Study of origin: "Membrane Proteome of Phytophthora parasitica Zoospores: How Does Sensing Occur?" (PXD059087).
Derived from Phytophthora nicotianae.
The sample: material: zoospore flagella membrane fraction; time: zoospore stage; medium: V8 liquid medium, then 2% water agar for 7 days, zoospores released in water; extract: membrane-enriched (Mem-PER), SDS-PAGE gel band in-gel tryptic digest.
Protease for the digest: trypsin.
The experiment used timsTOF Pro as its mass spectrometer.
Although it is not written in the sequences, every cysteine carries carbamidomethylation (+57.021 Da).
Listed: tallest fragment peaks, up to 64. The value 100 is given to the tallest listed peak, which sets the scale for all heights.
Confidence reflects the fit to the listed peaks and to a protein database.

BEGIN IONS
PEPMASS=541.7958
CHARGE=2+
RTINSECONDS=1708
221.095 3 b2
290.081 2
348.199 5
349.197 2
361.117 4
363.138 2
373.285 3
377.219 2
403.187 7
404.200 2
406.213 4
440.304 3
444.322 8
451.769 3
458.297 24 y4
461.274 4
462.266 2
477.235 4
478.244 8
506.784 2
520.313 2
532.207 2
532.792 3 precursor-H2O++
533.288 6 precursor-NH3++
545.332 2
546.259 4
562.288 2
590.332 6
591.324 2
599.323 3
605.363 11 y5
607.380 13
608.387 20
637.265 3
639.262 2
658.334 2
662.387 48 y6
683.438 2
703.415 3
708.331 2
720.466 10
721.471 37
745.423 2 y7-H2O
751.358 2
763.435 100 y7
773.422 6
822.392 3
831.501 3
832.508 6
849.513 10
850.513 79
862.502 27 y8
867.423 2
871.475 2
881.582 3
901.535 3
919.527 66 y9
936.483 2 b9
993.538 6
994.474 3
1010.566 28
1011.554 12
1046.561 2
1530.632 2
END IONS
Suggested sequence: YGVTGFPTLK
Confidence: 99%
PTMs: none | Precursor error: -3.5 ppm | Intensity explained: 45% | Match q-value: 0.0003 | Precursor neutral mass: 1081.577 Da
Probable co-eluting peptide: ACELYAIIK, charge 2, m/z 540.79; its peaks: 361.12 is b3 | 607.38 is y5 | 637.27 is b5 | 720.47 is y6 | 849.51 is y7